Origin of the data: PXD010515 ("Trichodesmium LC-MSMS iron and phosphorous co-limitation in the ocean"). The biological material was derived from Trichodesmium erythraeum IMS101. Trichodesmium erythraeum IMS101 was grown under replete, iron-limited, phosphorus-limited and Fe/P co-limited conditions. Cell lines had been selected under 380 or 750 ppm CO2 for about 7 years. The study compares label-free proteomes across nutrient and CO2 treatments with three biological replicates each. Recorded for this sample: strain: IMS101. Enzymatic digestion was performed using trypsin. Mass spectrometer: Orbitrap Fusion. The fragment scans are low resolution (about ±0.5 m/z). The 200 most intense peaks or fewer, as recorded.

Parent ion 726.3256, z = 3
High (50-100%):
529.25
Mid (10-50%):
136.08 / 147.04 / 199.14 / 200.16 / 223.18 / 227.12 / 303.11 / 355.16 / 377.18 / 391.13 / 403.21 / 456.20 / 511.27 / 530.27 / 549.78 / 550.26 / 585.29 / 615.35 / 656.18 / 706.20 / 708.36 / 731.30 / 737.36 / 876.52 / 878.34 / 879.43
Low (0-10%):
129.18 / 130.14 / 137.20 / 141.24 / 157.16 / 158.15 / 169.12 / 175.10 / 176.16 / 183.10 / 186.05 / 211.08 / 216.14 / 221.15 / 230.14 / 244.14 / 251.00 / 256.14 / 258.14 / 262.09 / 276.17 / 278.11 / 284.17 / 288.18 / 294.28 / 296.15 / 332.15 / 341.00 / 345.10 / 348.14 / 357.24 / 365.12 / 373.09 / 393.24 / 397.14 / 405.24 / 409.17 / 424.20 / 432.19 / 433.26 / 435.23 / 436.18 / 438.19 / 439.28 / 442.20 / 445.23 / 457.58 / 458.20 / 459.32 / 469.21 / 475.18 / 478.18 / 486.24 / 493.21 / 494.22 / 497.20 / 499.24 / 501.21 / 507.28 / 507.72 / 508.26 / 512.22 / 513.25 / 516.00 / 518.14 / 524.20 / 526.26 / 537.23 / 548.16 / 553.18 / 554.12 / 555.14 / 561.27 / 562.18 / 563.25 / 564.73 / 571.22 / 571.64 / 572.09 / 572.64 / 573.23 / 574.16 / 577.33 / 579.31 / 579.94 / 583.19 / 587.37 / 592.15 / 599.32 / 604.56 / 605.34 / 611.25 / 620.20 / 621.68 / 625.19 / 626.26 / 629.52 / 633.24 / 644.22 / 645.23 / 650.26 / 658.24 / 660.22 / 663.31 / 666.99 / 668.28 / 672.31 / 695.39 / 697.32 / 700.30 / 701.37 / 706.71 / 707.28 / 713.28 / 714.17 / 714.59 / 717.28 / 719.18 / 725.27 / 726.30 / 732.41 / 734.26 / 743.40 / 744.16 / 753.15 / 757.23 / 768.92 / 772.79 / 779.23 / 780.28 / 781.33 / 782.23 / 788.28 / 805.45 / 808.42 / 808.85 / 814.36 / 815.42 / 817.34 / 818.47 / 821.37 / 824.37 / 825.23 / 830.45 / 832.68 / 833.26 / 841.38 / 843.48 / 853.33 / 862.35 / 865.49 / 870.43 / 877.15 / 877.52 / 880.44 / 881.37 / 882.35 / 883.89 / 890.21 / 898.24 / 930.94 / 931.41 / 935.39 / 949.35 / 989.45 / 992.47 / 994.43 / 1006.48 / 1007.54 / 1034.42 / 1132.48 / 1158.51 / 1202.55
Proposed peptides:
#1 FTGVVYNEM[Oxidation]NGAFSDPEQR 99%
PTMs: oxidation on M9
Molecular formula: C94H137N25O33S
Calculated monoisotopic mass: 2175.9531 Da
Intensity explained: 23%
Bonds covered: 10 of 18
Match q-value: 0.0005
From protein: Peptidase M16C associated (Tery_1179, Q116N7)
Residues: 167-185
Measured neutral mass: 2175.955 Da
Order not shown by the fragments: F1-V4, V5-N10
Fragment annotation: 136.08 (imm(Y)), 158.15 (y1-17), 175.10 (y1), 303.11 (y2), 377.18 (a4), 405.24 (b4), 432.19 (y3), 511.27 (y4-18), 529.25 (y4), 530.27 (y4 M+1), 644.22 (y5), 731.30 (y6), 732.41 (y6 M+1), 878.34 (y7), 879.43 (y7 M+1), 931.41 (y8-18), 949.35 (y8), 1006.48 (y9), 1007.54 (y9 M+1)